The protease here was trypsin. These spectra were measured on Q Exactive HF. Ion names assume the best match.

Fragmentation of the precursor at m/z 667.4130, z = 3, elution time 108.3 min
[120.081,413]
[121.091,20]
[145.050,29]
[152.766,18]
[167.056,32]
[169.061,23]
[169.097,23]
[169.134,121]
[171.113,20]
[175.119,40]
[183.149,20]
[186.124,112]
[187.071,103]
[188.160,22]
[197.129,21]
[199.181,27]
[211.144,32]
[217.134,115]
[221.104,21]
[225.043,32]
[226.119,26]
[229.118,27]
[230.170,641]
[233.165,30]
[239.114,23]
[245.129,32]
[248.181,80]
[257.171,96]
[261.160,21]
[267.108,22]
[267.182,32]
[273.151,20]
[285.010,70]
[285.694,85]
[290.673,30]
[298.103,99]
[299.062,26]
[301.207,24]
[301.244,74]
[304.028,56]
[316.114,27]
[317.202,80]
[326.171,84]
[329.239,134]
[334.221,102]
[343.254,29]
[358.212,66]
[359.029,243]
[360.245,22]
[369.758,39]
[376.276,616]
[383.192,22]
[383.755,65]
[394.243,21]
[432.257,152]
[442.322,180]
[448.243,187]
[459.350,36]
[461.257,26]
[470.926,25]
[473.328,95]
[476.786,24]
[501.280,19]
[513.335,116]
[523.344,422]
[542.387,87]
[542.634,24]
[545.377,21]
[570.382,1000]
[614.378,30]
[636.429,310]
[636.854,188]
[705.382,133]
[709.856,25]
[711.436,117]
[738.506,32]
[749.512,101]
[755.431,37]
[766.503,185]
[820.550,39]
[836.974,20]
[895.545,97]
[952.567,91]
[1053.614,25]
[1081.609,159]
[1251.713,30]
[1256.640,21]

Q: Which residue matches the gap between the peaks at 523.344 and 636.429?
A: For a gap of 113.085, the match is leucine or isoleucine (L/I), with residue mass 113.084.

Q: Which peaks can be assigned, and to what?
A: 120.081: immonium F, 169.061: int(EG-18), 169.134: int(PV-28), 171.113: int(VA), 187.071: int(EG), 197.129: int(PV), 226.119: int(QP), 229.118: int(VE), 230.170: whole tag, 233.165: int(LF-28), 261.160: int(LF), 298.103: int(EGE-18), 301.244: a_1, 316.114: int(EGE), 326.171: int(PVE), 329.239: b_1, 376.276: y_1, 383.192: int(PVEG), 442.322: b_2, 523.344: y_2, 542.387: a_3, 570.382: b_3, 636.429: y_3, 738.506: a_5, 749.512: y_4, 766.503: b_5, 820.550: y_5, 895.545: b_6, 952.567: b_7, 1053.614: a_8, 1081.609: b_8, 1251.713: b_10

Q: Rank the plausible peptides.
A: [TMT6plex]-VLQPVEGEVAILFK[TMT6plex] (prob. 0.99)

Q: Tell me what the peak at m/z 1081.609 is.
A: Ion b_8 is the peak at m/z 1081.609: the first 8 residues (VLQPVEGE), charge 1+.

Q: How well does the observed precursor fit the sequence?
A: Since the calculated m/z is 667.4114, the error works out to +2.4 ppm.

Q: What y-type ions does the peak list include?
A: y1, y2, y3, y4 and y5.

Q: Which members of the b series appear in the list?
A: b1, b2, b3, b5, b6, b7, b8 and b10.